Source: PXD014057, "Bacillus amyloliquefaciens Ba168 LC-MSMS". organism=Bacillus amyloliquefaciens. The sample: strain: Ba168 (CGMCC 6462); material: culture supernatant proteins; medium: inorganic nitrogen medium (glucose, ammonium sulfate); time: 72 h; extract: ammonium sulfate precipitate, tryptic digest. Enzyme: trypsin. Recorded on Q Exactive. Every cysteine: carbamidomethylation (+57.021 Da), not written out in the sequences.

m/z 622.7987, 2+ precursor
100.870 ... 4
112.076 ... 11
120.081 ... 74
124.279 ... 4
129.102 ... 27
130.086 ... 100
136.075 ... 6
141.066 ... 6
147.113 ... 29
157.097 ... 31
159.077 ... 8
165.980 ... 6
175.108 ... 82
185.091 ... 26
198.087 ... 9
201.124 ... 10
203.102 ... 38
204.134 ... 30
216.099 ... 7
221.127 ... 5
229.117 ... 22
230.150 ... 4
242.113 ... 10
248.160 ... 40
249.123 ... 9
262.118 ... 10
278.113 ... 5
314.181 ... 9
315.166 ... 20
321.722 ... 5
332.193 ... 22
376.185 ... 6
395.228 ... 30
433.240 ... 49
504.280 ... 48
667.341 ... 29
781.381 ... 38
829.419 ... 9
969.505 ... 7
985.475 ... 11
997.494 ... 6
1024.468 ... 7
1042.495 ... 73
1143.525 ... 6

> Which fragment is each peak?
y1 (147.113), y2 (204.134), y3 (332.193), y4 (433.240), y5 (504.280), y6 (667.341), y7 (781.381), y9 (985.475), y10 (1042.495), b2 (203.102), y1-H2O (129.102), y1-NH3 (130.086), y3-H2O (314.181), y3-NH3 (315.166), b2-H2O (185.091), b3-H2O (242.113), a2 (175.108), int TG-H2O (141.066), int TG (159.077), int TGG-H2O (198.087), int TGG (216.099), int FN (262.118), int NY (278.113), immonium F (120.081), immonium Y (136.075)

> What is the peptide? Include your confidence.
TTGGFNYATQGK (confidence 0.99)

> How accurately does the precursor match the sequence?
theoretical_mz=622.7989; error=-0.4 ppm.

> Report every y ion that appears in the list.
y1, y2, y3, y4, y5, y6, y7, y9 and y10.

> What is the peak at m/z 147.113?
Assignment for m/z 147.113: y1, i.e. the last residue (K), charge 1+.